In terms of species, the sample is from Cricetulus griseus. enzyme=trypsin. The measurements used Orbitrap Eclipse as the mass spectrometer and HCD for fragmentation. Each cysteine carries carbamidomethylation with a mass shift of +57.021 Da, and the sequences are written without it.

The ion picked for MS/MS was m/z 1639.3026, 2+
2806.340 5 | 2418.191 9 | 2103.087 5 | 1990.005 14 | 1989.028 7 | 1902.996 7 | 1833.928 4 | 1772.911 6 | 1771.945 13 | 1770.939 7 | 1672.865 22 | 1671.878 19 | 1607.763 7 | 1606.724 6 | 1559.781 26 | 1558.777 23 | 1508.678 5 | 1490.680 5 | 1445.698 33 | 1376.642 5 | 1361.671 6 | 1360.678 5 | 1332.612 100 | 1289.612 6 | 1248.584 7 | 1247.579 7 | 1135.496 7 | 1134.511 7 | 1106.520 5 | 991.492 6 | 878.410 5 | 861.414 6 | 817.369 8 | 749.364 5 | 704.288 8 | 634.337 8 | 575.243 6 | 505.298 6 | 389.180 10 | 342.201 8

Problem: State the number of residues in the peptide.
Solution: Residues: 29.

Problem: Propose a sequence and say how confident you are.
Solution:
1. VLEMPYQGEELSMVILLPEDIEDESTGLK, 99%

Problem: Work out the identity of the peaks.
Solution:
mz,ion
342.201,b3
389.180,int PYQ
505.298,y5
575.243,int PYQGE
634.337,y6
704.288,int PYQGEE
749.364,y7
861.414,b7
878.410,y8
991.492,y9
1106.520,y10
1289.612,b11
1332.612,y12
1376.642,b12
1445.698,y13
1558.777,y14
1559.781,y14 iso1
1606.724,b14
1671.878,y15
1770.939,y16
1771.945,y16 iso1
1989.028,y18

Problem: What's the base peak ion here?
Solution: m/z 1332.612 is y12: the last 12 residues (PEDIEDESTGLK), charge 1+.

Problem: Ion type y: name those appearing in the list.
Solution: y5, y6, y7, y8, y9, y10, y12, y13, y14, y15, y16 and y18.

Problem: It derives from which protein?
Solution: Leukocyte elastase inhibitor (Serpinb1, G3GWX6), residues 216 to 244.